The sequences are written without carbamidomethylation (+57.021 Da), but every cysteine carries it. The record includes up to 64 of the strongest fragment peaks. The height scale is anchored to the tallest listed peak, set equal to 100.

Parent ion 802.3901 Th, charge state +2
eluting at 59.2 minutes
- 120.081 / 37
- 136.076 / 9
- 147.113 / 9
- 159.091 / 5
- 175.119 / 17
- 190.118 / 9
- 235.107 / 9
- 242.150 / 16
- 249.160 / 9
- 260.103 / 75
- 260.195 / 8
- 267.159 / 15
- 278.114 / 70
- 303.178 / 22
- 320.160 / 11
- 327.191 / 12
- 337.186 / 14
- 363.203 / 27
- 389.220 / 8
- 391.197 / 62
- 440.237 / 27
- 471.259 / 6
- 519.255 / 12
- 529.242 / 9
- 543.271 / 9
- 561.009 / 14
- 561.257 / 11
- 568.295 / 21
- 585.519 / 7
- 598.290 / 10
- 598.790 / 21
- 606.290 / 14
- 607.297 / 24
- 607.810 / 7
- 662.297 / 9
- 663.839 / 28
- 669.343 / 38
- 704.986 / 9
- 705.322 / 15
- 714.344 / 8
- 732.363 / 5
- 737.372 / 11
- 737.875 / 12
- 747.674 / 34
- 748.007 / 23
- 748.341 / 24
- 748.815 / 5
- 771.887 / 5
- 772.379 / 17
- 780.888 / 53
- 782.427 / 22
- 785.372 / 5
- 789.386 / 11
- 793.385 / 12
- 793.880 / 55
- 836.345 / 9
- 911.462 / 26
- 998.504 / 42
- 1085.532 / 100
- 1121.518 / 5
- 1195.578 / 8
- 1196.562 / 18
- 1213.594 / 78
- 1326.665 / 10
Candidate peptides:
* [Carbamyl]-SFIQSSELTQHQR: good
Modifications: carbamylation on the N-terminus; Formula: C67H106N22O24; Theoretical neutral mass: 1602.7750 Da; Explained intensity: 70%; Precursor neutral mass: 1602.766 Da
Ions assigned:
  1085.532 y9
  1213.594 y10
  260.103 b2-H2O
  278.114 b2
  391.197 b3
  793.880 precursor-NH3 2+
  998.504 y8
  669.343 y5
  120.081 F immonium
  663.839 y11 2+
  363.203 a3
  440.237 y3
  911.462 y7
  607.297 y10 2+
  303.178 y2
  782.427 y6
  598.790 y10-NH3 2+
  568.295 y4
  1196.562 y10-NH3
  175.119 y1
  242.150 internal IQ
  606.290 b5
  519.255 b4
  793.385 precursor-H2O 2+
  737.875 y12 2+ M+1
  737.372 y12 2+
  1326.665 y11
  598.290 y10-H2O 2+
  543.271 y9 2+
  1195.578 y10-H2O
  389.220 internal FIQ

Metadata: Source species: Homo sapiens. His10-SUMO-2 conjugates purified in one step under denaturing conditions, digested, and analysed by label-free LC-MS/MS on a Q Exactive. Experimental condition: strain: U2OS; treatment: untreated; time: 0 h; extract: His10-SUMO-2 conjugate purification (denaturing). Digest: trypsin. The fragments were produced by HCD.